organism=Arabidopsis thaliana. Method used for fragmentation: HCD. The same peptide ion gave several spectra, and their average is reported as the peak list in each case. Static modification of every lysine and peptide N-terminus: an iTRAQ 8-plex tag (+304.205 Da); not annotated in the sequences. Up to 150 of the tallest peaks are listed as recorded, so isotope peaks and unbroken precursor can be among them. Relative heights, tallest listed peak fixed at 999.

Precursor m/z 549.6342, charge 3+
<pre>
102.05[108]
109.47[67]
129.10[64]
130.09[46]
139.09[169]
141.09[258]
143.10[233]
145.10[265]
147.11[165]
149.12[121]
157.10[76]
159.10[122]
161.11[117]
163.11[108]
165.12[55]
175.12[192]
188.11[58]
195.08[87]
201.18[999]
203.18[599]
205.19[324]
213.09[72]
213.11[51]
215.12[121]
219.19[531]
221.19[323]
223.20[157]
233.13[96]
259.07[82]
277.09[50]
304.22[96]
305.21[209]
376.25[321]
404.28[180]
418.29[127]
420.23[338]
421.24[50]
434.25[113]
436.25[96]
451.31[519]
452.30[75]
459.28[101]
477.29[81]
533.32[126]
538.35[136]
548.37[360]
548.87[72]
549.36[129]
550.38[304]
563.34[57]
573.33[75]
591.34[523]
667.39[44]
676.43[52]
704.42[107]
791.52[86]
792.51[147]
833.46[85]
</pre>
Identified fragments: 451.31 y1 +K, 538.35 y2 +S, 667.39 y3 +E, 376.25 b1 +A, 477.29 b2 +T, 591.34 b3 +N, 704.42 b4 +L, 833.46 b5 +E, 459.28 b2-H2O, 573.33 b3-H2O, 563.34 a3, 676.43 a4, 102.05 immonium E, 305.21 cleaved tag
Peptide call: ATNLEM[Oxidation]ESK, probability 0.99
Monoisotopic mass: 1645.8806 Da
Bond coverage: 8 of 8
Residues whose order the peaks leave open: none